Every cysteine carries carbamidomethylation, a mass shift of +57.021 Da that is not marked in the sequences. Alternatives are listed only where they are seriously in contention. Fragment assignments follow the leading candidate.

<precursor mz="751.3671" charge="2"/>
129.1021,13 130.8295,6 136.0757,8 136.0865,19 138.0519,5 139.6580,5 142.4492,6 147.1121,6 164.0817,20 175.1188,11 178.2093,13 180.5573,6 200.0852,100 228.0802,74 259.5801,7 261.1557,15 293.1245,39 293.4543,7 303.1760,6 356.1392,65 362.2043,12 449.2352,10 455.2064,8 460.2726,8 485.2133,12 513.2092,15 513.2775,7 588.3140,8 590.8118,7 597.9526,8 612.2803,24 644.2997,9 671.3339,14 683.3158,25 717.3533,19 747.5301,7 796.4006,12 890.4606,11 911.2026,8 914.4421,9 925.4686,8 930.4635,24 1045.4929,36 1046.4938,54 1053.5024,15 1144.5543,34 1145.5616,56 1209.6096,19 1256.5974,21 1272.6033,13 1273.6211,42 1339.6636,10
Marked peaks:
| m/z | ion |
|---|---|
| 147.1121 | y1 |
| 261.1557 | y2 |
| 362.2043 | y3 |
| 449.2352 | y4 |
| 890.4606 | y8 |
| 1209.6096 | y11 |
| 164.0817 | b1 |
| 293.1245 | b2 |
| 513.2092 | b4 |
| 612.2803 | b5 |
| 683.3158 | b6 |
| 796.4006 | b7 |
| 1053.5024 | b9 |
| 129.1021 | y1-H2O |
| 136.0865 | a1 |
| 485.2133 | a4 |
| 136.0757 | Imm-Y |
Match: (+26.02)-HEGYVALQESTNK 0.75

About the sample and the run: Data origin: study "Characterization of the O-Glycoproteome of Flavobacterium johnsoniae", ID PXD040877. This sample is of Flavobacterium johnsoniae UW101 origin. Experimental condition: strain: UW101; extract: SDS-PAGE gel bands, trypsin digest. Proteolysis: trypsin. Acquired on Orbitrap Fusion Lumos.